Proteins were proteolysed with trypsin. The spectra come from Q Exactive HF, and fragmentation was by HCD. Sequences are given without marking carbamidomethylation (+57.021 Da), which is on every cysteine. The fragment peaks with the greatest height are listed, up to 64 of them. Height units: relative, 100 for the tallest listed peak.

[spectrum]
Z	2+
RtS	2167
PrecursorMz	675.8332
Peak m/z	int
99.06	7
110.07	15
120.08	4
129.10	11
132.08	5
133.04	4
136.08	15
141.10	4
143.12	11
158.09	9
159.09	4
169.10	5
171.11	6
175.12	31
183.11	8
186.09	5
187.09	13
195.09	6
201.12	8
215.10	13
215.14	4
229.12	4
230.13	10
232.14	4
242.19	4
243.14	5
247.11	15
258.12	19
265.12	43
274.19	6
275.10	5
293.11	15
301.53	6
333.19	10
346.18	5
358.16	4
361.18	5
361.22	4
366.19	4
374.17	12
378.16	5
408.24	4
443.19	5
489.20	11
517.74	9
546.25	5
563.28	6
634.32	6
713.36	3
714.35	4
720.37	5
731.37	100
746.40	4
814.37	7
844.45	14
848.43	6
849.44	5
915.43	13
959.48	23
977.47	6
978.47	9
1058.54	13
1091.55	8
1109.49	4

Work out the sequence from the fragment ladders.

The neutral mass is 1349.652 Da for the 2+ precursor at m/z 675.8332.

y ladder from the C-terminus, baseline water + proton = 19.018:
y1 175.12: +156.10 = R
y2 232.14: +57.02 = G
y3 333.19: +101.05 = T
y5 563.28: +230.09 = maybe E + T, or M + V; order not shown
y6 634.32: +71.04 = A
y7 731.37: +97.05 = P
y8 844.45: +113.08 = L/I
y9 959.48: +115.03 = D
y10 1058.54: +99.06 = V
Between the last y ion and the whole peptide (MH+): 292.12 = maybe E + Y; order not shown

Together the steps give (292.12 Da)VDLPA(230.09 Da)TGR, with each open stretch written as its mass. Any L could be I.

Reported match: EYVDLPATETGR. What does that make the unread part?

292.12 = EY (calculated 292.106)
230.09 = TE (calculated 230.090)
Whole peptide: calculated 1349.646 Da, measured 1349.652.

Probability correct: 0.99
Annotation: 175.12 -> y1 +R, 232.14 -> y2 +G, 333.19 -> y3 +T, 563.28 -> y5 +TE, 634.32 -> y6 +A, 731.37 -> y7 +P, 366.19 -> y7^2, 844.45 -> y8 +L, 959.48 -> y9 +D, 1058.54 -> y10 +V, 293.11 -> b2 +EY, 158.09 -> y1-17, 546.25 -> y5-17, 713.36 -> y7-18, 714.35 -> y7-17, 275.10 -> b2-18, 374.17 -> b3-18, 489.20 -> b4-18, 265.12 -> a2, 141.10 -> internal PA-28, 169.10 -> internal PA, 201.12 -> internal DL-28, 215.10 -> internal VD, 229.12 -> internal DL, 378.16 -> internal YVD, 136.08 -> imm(Y)